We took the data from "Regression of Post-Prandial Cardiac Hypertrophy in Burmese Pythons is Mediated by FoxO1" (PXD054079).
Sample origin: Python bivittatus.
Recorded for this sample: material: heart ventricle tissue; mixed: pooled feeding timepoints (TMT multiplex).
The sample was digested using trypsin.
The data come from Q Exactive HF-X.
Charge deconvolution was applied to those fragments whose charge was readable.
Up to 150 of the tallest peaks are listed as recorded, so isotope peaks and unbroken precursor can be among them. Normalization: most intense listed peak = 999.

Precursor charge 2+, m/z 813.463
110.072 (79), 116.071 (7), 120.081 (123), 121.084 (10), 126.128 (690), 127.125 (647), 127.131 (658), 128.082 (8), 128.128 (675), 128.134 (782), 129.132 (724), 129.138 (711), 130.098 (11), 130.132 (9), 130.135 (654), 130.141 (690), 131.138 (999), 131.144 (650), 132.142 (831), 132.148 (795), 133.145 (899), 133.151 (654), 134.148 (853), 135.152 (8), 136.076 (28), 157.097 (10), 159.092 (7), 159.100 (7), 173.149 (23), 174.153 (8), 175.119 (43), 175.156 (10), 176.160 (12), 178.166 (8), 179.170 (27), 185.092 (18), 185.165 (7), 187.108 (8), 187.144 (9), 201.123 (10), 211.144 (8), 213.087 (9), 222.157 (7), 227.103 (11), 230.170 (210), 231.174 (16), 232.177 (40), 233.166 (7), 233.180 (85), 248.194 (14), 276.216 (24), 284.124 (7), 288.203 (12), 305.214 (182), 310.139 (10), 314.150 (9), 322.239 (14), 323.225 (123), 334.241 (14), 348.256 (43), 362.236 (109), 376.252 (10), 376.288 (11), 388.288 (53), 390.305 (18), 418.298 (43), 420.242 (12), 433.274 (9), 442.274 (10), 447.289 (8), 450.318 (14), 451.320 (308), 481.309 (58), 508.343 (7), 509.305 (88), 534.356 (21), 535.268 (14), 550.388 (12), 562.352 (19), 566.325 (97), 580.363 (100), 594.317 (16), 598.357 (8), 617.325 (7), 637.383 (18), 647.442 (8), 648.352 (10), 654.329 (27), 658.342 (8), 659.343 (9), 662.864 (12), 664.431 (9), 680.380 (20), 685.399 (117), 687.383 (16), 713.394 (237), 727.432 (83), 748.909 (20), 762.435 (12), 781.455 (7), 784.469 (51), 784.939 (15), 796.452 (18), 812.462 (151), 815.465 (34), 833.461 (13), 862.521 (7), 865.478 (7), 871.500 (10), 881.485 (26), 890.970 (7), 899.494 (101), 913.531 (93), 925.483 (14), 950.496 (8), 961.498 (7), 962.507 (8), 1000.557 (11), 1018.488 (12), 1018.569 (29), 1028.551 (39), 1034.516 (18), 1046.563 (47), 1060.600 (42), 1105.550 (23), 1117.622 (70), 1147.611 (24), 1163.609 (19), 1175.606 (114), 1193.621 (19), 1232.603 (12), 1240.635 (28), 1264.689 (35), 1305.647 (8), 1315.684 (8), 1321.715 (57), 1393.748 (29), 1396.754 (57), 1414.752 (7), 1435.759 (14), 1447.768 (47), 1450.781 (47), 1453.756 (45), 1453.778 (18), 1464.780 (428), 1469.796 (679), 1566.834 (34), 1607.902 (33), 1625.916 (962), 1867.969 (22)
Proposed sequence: [+304.2071]-GFGFVSFEK[+304.2071] - very high
Modified residues: a TMTpro tag on the N-terminus and a TMTpro tag on K9 | Molecular formula: C66[13C]14H118N12[15N]4O19 | Explained intensity: 81% | Bond coverage: 7 of 8 | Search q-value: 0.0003 | Protein: Polyadenylate-binding protein 4 (LOC103048958, A0A9F2R8C8) | Position in protein: 31-39 | Precursor neutral mass: 1624.911 Da
Peak assignments:
- 120.081: imm(F)
- 121.084: imm(F) isotope
- 126.128: reporter
- 127.125: reporter
- 127.131: reporter
- 128.128: reporter
- 128.134: reporter
- 129.132: reporter
- 129.138: reporter
- 130.132: reporter
- 130.135: reporter
- 130.141: reporter
- 131.138: reporter
- 131.144: reporter
- 132.142: reporter
- 132.148: reporter
- 133.145: reporter
- 133.151: reporter
- 134.148: reporter
- 135.152: reporter
- 305.214: cleaved tag
- 334.241: a1
- 362.236: b1
- 451.320: y1
- 481.309: a2
- 509.305: b2
- 562.352: y2-H2O
- 566.325: b3
- 580.363: y2
- 685.399: a4
- 713.394: b4
- 727.432: y3
- 796.452: y4-H2O
- 871.500: a6
- 881.485: b6-H2O
- 899.494: b6
- 913.531: y5
- 1018.569: a7
- 1028.551: b7-H2O
- 1046.563: b7
- 1060.600: y6
- 1117.622: y7
- 1147.611: a8
- 1175.606: b8
- 1264.689: y8
- 1625.916: parent